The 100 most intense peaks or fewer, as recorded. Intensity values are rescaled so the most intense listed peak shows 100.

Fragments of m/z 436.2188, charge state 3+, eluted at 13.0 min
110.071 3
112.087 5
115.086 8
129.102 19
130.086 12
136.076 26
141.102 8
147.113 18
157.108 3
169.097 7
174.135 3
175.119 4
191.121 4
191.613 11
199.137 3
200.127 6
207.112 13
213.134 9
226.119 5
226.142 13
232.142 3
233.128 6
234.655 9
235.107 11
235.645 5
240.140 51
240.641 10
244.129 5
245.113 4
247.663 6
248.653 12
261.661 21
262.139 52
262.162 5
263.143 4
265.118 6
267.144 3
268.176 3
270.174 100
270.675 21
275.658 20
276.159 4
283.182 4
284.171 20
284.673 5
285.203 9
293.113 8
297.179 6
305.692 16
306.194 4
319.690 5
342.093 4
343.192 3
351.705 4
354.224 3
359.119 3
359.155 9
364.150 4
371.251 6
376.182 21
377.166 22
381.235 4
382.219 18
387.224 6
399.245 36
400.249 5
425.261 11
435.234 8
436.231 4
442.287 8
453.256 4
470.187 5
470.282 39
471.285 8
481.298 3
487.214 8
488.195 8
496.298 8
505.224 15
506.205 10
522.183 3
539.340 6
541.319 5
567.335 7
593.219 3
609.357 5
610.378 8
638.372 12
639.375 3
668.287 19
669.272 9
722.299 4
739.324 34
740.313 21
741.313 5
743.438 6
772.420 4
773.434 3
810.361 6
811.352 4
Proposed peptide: RKNPAAYEN[Deamidated]DK - 70% or RKNPAAYENDK with an M+1 precursor - 25%
Organism: Homo sapiens | Neutral mass: 1305.635 Da
Ion assignments, assuming the first: [(147.113, "y1"), (262.139, "y2"), (377.166, "y3"), (506.205, "y4"), (669.272, "y5"), (740.313, "y6"), (811.352, "y7"), (285.203, "b2"), (399.245, "b3"), (200.127, "b3++"), (496.298, "b4"), (248.653, "b4++"), (567.335, "b5"), (284.171, "b5++"), (638.372, "b6"), (319.690, "b6++"), (129.102, "y1-H2O"), (130.086, "y1-NH3"), (244.129, "y2-H2O"), (245.113, "y2-NH3"), (359.155, "y3-H2O"), (488.195, "y4-H2O"), (722.299, "y6-H2O"), (268.176, "b2-NH3"), (381.235, "b3-H2O"), (382.219, "b3-NH3"), (191.121, "b3-H2O++"), (191.613, "b3-NH3++"), (240.140, "b4-NH3++"), (275.658, "b5-NH3++"), (371.251, "a3"), (539.340, "a5"), (610.378, "a6"), (141.102, "internal PA-CO"), (169.097, "internal PA"), (207.112, "internal AY-CO"), (235.107, "internal AY"), (265.118, "internal YE-CO"), (293.113, "internal YE"), (364.150, "internal AYE"), (112.087, "immonium R-NH3"), (136.076, "immonium Y"), (240.641, "b4-NH3++ isotope"), (263.143, "y2 isotope"), (276.159, "b5-NH3++ isotope"), (284.673, "b5++ isotope"), (400.249, "b3 isotope"), (639.375, "b6 isotope"), (741.313, "y6 isotope")]

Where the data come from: In terms of species, the sample is from Homo sapiens. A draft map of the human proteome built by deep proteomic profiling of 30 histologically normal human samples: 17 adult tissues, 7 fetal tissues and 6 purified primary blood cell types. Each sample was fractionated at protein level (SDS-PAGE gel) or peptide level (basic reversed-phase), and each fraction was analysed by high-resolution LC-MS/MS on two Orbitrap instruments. Sample conditions: clinical group: histologically normal; time: adult; material: heart; extract: SDS-PAGE gel protein fractionation; method: gel fractionation, LTQ Orbitrap Elite; fraction: 21. The enzyme used for digestion was trypsin. Fragmented by HCD.